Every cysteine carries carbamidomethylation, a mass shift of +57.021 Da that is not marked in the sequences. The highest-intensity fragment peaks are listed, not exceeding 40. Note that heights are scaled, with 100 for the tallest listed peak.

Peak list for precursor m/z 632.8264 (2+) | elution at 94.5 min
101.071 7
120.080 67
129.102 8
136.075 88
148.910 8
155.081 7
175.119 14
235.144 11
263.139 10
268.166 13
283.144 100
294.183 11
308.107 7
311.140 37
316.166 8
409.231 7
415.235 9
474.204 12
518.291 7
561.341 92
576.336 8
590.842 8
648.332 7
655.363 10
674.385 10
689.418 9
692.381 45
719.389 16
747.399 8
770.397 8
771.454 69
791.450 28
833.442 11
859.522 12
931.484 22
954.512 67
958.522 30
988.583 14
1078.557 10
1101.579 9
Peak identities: 294.183 y2 +FK, 561.341 y5 +PGL, 692.381 y6 +M, 791.450 y7 +V, 954.512 y8 +Y, 1101.579 y9 +F, 311.140 b2 +YF, 474.204 b3 +Y, 129.102 y1-H2O, 283.144 a2, 155.081 int. PG, 235.144 int. YV-CO, 263.139 int. YV, 268.166 int. PGL, 415.235 int. PGLF, 120.080 imm(F), 136.075 imm(Y)
Sequences that fit:
  YFYVMPGLFK (firm)
Modifications: none; Molecular formula: C65H89N11O13S; Mass error: +1.6 ppm; Share of listed intensity explained: 66%; Bonds covered: 6 of 9; From protein: Oxysterol-binding protein (TGME49_264760, S8G7S8); Residues: 310-319; Organism: Toxoplasma gondii

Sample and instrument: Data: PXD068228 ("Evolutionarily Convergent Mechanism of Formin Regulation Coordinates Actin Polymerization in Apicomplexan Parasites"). The sample was prepared from Toxoplasma gondii ME49. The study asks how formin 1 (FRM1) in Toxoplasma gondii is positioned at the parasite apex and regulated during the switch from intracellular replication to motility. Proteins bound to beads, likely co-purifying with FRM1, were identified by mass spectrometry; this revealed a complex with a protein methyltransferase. The protease used was trypsin. The mass spectrometer was Orbitrap Eclipse.